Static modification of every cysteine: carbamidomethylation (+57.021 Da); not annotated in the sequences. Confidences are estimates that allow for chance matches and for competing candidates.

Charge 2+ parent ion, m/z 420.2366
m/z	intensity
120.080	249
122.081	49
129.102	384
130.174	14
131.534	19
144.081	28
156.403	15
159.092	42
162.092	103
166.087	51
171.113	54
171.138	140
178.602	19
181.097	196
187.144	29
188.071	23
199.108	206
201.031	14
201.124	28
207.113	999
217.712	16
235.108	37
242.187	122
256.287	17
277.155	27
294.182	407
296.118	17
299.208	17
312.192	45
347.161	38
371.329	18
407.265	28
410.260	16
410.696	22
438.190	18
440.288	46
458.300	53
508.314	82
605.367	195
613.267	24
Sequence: SFPTIKF
ID confidence: 99%
Molecular formula: C42H62N8O10 | Theoretical neutral mass: 838.4589 Da | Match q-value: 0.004 | Source protein: Protein disulfide-isomerase 2 (pdi-2, Q17770) | Location: 435-441 | Taxon: Caenorhabditis elegans | Termini: one end was not made by the enzyme | Order taken from the database: S1-F2
Marked peaks:
  207.113 a2
  294.182 y2
  120.080 imm. F
  199.108 int(PT)
  181.097 int(PT-H2O)
  605.367 y5
  242.187 int(IK)
  508.314 y4
  171.113 int(PT-CO)
  166.087 y1
  440.288 int(PTIK)
  312.192 int(PTI)
  235.108 b2
  407.265 y3
  277.155 y2-NH3

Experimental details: The biological material was derived from Caenorhabditis elegans. Recorded for this sample: strain: syp-4::ha(ie29); gfp::cosa-1(meIs8); genotype: HA-tagged SYP-4, GFP-tagged COSA-1; material: meiotic nuclei from germline; time: young adult (48 hours after L1); medium: peptone-enriched nematode growth medium with E. coli OP50; treatment: bait: anti-HA antibody (SYP-4::HA); extract: anti-HA immunoprecipitation, in-gel digestion. For digestion, chymotrypsin was used.